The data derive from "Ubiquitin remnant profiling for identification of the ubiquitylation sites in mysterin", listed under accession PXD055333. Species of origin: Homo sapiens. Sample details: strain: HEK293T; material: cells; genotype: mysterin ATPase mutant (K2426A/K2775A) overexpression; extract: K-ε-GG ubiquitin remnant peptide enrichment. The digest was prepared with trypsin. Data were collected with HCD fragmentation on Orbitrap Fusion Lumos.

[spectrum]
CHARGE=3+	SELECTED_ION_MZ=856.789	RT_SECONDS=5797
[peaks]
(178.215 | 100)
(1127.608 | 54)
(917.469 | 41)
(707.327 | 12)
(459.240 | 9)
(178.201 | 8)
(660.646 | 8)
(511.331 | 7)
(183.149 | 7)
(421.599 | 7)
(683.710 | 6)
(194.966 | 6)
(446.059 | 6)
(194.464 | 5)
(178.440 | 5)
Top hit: ETNELLK[+114.0429]ELGSLPLPLSTSEQR
Match probability: 0.60
Measured neutral mass: 2567.345 Da
Fragment matches: 707.327 is y6, 917.469 is y8, 459.240 is y8^2, 1127.608 is y10